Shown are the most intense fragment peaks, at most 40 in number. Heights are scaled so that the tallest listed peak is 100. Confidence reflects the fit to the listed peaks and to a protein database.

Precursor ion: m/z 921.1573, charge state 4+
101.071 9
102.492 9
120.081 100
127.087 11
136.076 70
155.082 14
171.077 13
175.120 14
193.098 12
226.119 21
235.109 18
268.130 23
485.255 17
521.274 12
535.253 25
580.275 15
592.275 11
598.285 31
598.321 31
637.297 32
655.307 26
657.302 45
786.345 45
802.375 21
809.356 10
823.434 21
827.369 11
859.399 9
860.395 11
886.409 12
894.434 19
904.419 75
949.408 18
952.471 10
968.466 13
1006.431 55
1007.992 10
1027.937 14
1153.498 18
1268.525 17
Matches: {"GSQGSQGPAGPP[+15.9949]GP[+15.9949]P[+15.9949]GPP[+15.9949]GPPGPSGGGYDFGYEGDFYR": "outside chance, 10%", "GSQGSQGPAGPP[+15.9949]GP[+15.9949]PGPP[+15.9949]GPP[+15.9949]GPSGGGYDFGYEGDFYR": "outside chance, 10%", "GSQGSQGPAGPP[+15.9949]GPP[+15.9949]GPP[+15.9949]GP[+15.9949]PGPSGGGYDFGYEGDFYR": "outside chance, 10%", "GSQGSQGPAGPP[+15.9949]GPPGPP[+15.9949]GP[+15.9949]P[+15.9949]GPSGGGYDFGYEGDFYR": "outside chance, 10%"}
Ions assigned, assuming the first: 101.071 -> Q immonium, 120.081 -> F immonium, 127.087 -> int(GP-28), 136.076 -> Y immonium, 155.082 -> int(GP), 171.077 -> int(P[+15.9949]G), 175.120 -> y1, 226.119 -> int(GPA), 268.130 -> int(GPP[+15.9949]), 485.255 -> y3, 535.253 -> int(P[+15.9949]GPP[+15.9949]GP), 657.302 -> y5, 786.345 -> y6, 809.356 -> b10-18, 827.369 -> b10, 949.408 -> y7, 1006.431 -> y8, 1153.498 -> y9, 1268.525 -> y10

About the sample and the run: Conditions of this sample: organism: Panthera leo; material: bone; setting: modern museum specimen; extract: ammonium bicarbonate extraction, trypsin digestion. The proteins had been digested by trypsin. Run on Orbitrap Exploris 480, fragmented with HCD.